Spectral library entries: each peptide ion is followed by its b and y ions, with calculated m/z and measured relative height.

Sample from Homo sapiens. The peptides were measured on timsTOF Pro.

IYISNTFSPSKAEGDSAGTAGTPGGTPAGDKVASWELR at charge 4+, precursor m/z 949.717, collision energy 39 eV
peak(277.155, 607) (b2)
peak(390.239, 284) (b3)
peak(494.782, 999) (y8++)
peak(591.314, 323) (b5)
peak(692.361, 438) (b6)
peak(761.394, 515) (y6)
peak(820.923, 676) (y16++)
peak(849.404, 553) (b16++)
peak(860.462, 530) (y7)
peak(871.447, 915) (y17++)
peak(899.958, 453) (y18++)
peak(935.476, 860) (y19++)
peak(963.958, 338) (b19++)
peak(986.000, 584) (y20++)
peak(988.557, 346) (y8)
peak(999.476, 638) (b20++)
peak(1014.511, 715) (y21++)
peak(1078.511, 722) (b22++)

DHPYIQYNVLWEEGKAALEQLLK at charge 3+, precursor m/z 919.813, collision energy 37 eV
peak(253.093, 999) (b2)
peak(626.293, 806) (b5)
peak(664.875, 840) (y12++)
peak(715.349, 829) (b11++)
peak(754.352, 522) (b6)
peak(757.914, 840) (y13++)
peak(814.503, 976) (y7)
peak(885.540, 726) (y8)
peak(917.415, 919) (b7)
peak(1031.458, 976) (b8)
peak(1066.573, 704) (y18++)
peak(1199.699, 590) (y11)
peak(1249.621, 601) (b21++)
peak(1253.173, 954) (y21++)
peak(1514.821, 522) (y13)

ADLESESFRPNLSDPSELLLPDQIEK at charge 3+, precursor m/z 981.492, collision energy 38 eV
peak(365.193, 283) (y6++)
peak(389.239, 465) (y3)
peak(429.198, 327) (b4)
peak(599.340, 316) (y10++)
peak(623.789, 327) (b11++)
peak(691.382, 400) (y12++)
peak(723.847, 33) (b13++)
peak(729.378, 999) (y6)
peak(829.886, 385) (b15++)
peak(842.462, 145) (y7)
peak(848.954, 33) (y15++)
peak(937.924, 301) (b17++)
peak(954.502, 174) (y17++)
peak(955.546, 454) (y8)
peak(994.466, 360) (b18++)
peak(1032.552, 236) (y18++)
peak(1035.474, 142) (b9)
peak(1051.008, 261) (b19++)
peak(1068.630, 167) (y9)
peak(1107.550, 352) (b20++)
peak(1214.124, 211) (y21++)
peak(1257.640, 305) (y22++)
peak(1277.619, 33) (b23++)
peak(1322.161, 323) (y23++)
peak(1359.654, 214) (b12)

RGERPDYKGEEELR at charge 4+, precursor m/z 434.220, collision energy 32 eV
peak(288.203, 403) (y2)
peak(343.172, 426) (b3)
peak(356.180, 999) (b6++)
peak(417.246, 294) (y3)
peak(501.759, 445) (b8++)
peak(546.288, 325) (y4)
peak(569.772, 35) (y9++)
peak(594.791, 484) (b10++)
peak(596.326, 256) (b5)
peak(675.331, 217) (y5)
peak(696.349, 287) (y11++)
peak(732.352, 240) (y6)
peak(860.447, 263) (y7)
peak(874.417, 240) (b7)

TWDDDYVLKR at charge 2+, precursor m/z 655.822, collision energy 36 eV
peak(303.214, 708) (y2)
peak(416.298, 999) (y3)
peak(518.188, 504) (b4)
peak(633.215, 310) (b5)
peak(678.430, 979) (y5)
peak(793.457, 446) (y6)
peak(796.278, 718) (b6)
peak(908.484, 892) (y7)
peak(1023.511, 630) (y8)

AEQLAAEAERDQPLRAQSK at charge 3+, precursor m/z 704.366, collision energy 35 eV
peak(329.146, 735) (b3)
peak(400.243, 991) (y7++)
peak(433.241, 784) (y4)
peak(442.230, 619) (b4)
peak(513.267, 982) (b5)
peak(584.304, 999) (b6)
peak(699.876, 900) (y12++)
peak(764.397, 537) (y13++)
peak(799.478, 685) (y7)
peak(799.916, 818) (y14++)
peak(835.434, 619) (y15++)
peak(891.977, 850) (y16++)
peak(927.537, 421) (y8)
peak(956.006, 685) (y17++)
peak(1020.527, 528) (y18++)
peak(1069.527, 74) (b10)

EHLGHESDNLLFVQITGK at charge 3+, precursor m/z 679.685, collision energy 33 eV
peak(204.134, 737) (y2)
peak(395.678, 765) (b7++)
peak(453.191, 502) (b8++)
peak(510.212, 999) (b9++)
peak(546.325, 502) (y5)
peak(566.755, 514) (b10++)
peak(574.273, 651) (b5)
peak(624.353, 514) (y11++)
peak(645.393, 765) (y6)
peak(696.831, 320) (b12++)
peak(746.365, 377) (b13++)
peak(792.461, 394) (y7)
peak(905.545, 497) (y8)
peak(1018.630, 274) (y9)
peak(1019.418, 200) (b9)
peak(1132.502, 251) (b10)

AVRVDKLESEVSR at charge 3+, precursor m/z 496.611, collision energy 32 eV
peak(262.151, 999) (y2)
peak(361.219, 361) (y3)
peak(426.282, 145) (b4)
peak(541.309, 486) (b5)
peak(577.294, 756) (y5)
peak(581.309, 802) (y10++)
peak(669.404, 460) (b6)
peak(706.337, 749) (y6)
peak(819.421, 315) (y7)
peak(911.531, 296) (b8)

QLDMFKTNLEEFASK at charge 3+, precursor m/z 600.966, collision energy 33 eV
peak(452.250, 528) (y4)
peak(581.293, 398) (y5)
peak(583.806, 999) (y10++)
peak(635.286, 739) (b5)
peak(710.336, 723) (y6)
peak(823.420, 309) (y7)
peak(937.463, 585) (y8)
peak(978.471, 650) (b8)
peak(1038.510, 317) (y9)